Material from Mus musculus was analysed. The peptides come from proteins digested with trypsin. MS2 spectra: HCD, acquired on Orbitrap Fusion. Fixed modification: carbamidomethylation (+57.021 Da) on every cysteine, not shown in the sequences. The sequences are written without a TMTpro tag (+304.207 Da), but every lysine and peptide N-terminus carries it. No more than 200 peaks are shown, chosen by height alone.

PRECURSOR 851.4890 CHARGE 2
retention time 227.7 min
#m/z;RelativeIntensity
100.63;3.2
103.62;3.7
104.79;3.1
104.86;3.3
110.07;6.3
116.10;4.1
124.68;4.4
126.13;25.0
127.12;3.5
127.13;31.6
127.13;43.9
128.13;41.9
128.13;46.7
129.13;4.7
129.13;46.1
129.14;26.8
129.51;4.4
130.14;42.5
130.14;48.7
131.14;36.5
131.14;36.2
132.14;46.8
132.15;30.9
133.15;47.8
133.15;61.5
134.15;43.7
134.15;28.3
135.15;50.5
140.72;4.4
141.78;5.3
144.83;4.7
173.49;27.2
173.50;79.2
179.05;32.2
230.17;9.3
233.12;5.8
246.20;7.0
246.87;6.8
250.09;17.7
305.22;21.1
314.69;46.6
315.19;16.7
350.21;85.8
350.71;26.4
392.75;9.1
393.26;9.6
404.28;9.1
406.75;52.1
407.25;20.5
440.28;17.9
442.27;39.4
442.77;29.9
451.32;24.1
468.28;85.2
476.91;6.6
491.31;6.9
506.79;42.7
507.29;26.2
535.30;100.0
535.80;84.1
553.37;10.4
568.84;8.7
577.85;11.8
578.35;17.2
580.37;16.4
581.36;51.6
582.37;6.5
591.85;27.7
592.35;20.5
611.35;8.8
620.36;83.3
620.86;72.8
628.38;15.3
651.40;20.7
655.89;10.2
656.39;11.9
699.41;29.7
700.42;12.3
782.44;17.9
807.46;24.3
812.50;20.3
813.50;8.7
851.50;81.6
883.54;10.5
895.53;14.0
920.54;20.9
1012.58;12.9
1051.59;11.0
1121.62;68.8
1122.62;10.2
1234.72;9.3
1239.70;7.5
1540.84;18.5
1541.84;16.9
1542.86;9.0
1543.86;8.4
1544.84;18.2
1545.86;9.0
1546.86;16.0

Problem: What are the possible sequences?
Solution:
#1 YLPELMAEK 0.99

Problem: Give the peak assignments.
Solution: 126.13 -> reporter ion, 127.12 -> reporter ion, 127.13 -> reporter ion, 127.13 -> reporter ion, 128.13 -> reporter ion, 128.13 -> reporter ion, 129.13 -> reporter ion, 129.13 -> reporter ion, 129.14 -> reporter ion, 130.14 -> reporter ion, 130.14 -> reporter ion, 131.14 -> reporter ion, 131.14 -> reporter ion, 132.14 -> reporter ion, 132.15 -> reporter ion, 133.15 -> reporter ion, 133.15 -> reporter ion, 134.15 -> reporter ion, 134.15 -> reporter ion, 135.15 -> reporter ion, 305.22 -> cleaved tag, 440.28 -> a1, 451.32 -> y1, 468.28 -> b1, 553.37 -> a2, 580.37 -> y2, 581.36 -> b2, 582.37 -> b2+i, 651.40 -> y3, 782.44 -> y4, 807.46 -> b4, 851.50 -> prec(2+), 895.53 -> y5, 920.54 -> b5, 1051.59 -> b6, 1121.62 -> y7, 1122.62 -> y7+i, 1234.72 -> y8

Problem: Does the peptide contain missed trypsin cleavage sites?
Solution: None were missed.

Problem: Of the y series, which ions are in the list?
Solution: y1, y2, y3, y4, y5, y7 and y8.

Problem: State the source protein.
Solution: KH domain-containing, RNA-binding, signal transduction-associated protein 1 (Khdrbs1, Q60749), residues 103 to 111 (not unique: other genes encoding it, 2).

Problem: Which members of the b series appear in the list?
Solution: b1, b2, b4, b5 and b6.